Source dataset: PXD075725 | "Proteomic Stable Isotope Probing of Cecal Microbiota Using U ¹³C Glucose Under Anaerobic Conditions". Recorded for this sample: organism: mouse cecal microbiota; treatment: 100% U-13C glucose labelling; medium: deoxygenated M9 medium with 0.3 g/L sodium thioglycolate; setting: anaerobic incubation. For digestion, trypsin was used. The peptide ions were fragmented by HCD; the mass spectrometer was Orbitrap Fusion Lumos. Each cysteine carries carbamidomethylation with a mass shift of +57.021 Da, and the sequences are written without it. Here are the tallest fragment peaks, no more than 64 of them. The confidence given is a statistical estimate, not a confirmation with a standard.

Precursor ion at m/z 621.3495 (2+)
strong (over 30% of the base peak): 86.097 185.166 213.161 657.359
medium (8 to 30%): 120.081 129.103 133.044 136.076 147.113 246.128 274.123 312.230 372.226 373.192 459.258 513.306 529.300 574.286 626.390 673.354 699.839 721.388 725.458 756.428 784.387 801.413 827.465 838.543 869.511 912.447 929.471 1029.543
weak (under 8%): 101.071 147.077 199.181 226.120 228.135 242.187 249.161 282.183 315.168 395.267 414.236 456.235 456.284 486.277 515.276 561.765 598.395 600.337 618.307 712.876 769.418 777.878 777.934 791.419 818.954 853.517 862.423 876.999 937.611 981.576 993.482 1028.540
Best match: LVCLVGAPEGVK (99%)
PTMs: only the fixed ones; Chemical formula: C55H96N14O16S; Intensity explained: 50%; Backbone bonds with an ion: 7 of 11; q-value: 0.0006; Observed mass: 1240.684 Da; Order taken from the database: L1-V2, P8-V11
Ions assigned:
- 86.097: imm(L/I)
- 129.103: y1-H2O
- 133.044: imm(C(cam))
- 147.113: y1
- 185.166: a2
- 213.161: b2
- 226.120: internal GAP
- 228.135: internal VGA
- 246.128: internal CL-CO
- 274.123: internal CL
- 373.192: b3
- 414.236: y4-H2O
- 486.277: b4
- 515.276: y10 2+
- 529.300: y5
- 600.337: y6
- 657.359: y7
- 756.428: y8
- 869.511: y9
- 1029.543: y10